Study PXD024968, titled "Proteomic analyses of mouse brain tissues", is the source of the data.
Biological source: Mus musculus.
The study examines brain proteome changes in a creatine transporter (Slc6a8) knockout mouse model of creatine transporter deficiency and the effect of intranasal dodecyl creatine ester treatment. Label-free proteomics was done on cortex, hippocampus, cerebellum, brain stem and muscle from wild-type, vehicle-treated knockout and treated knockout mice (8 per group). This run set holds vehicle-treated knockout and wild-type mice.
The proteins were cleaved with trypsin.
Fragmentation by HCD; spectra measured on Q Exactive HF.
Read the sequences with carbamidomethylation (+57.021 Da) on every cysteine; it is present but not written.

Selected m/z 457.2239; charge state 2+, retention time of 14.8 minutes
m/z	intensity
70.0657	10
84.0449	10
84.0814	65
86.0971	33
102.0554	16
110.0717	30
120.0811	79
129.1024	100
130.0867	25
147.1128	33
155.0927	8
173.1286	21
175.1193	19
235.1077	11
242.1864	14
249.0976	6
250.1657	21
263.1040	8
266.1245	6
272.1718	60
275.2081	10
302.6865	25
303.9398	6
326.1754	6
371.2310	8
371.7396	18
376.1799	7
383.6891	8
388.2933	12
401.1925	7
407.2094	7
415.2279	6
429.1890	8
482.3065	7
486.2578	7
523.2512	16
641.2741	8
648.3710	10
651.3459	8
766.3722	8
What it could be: {"FDKFNDK": "99%"}
Elemental formula: C42H60N10O13
Calculated monoisotopic mass: 912.4341 Da
Error: -1.0 ppm
Explained intensity: 49%
From protein: AMP deaminase 1 (Ampd1, Q3V1D3)
Residues: 370-376
Species: Mus musculus
Precursor neutral mass: 912.433 Da
Residues whose order the peaks leave open: N5-D6
Peak identities: 84.08 [immonium K-NH3]; 120.08 [immonium F]; 129.10 [y1-H2O]; 130.09 [y1-NH3]; 147.11 [y1]; 235.11 [a2]; 263.10 [b2]; 326.18 [y5²⁺]; 376.18 [y3]; 383.69 [y6²⁺]; 523.25 [y4]; 651.35 [y5]; 766.37 [y6]